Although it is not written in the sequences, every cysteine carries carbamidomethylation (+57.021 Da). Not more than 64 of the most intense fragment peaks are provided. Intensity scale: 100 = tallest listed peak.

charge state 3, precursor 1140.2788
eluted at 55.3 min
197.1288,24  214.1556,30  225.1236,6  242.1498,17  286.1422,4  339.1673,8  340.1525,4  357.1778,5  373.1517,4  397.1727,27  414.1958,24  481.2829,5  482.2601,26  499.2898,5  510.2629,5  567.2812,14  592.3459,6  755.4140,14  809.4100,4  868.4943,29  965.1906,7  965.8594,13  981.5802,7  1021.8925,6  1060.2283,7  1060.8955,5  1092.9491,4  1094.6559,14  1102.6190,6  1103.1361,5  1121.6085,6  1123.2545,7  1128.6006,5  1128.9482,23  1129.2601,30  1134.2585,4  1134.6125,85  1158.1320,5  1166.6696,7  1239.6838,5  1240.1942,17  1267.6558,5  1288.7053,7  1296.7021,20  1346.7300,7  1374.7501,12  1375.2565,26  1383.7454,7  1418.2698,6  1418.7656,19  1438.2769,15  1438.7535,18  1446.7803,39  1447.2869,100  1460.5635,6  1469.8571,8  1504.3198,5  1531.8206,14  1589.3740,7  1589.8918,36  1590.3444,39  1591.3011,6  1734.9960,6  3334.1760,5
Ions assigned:
214.16 → a2
225.12 → b2-NH3
242.15 → b2
286.14 → internal IDG
339.17 → b3-H2O
340.15 → b3-NH3
357.18 → b3
397.17 → b4-NH3
414.20 → b4
510.26 → b5-NH3
567.28 → b6-NH3
592.35 → y5
755.41 → y6
809.41 → b9-H2O
868.49 → y7
981.58 → y8
1094.66 → y9
1134.26 → p-H2O 3+
1134.61 → p-NH3 3+
1239.68 → y20 2+
1267.66 → b23-NH3 2+
1296.70 → y21 2+
1374.75 → y23 2+
1375.26 → y23 2+ isotope
1418.27 → y24 2+
1418.77 → y24 2+ isotope
1438.28 → y25-NH3 2+
1446.78 → y25 2+
1447.29 → y25 2+ isotope
1531.82 → y27 2+
1589.37 → y28 2+
What it could be:
1) QIDGIGSGVNFQLNNQHKFNILILYSTTRK 90%
Formula: C153H244N44O45; Protein: F-box only protein 4 (FBXO4, Q9UKT5); Taxon: Homo sapiens; Neutral mass: 3417.815 Da; Stretches of unproven order: Q1-I2, G8-V9, F11-I21, S26-K30

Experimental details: The biological material was derived from Homo sapiens. The digest was prepared with trypsin. Ion dissociation was performed by HCD.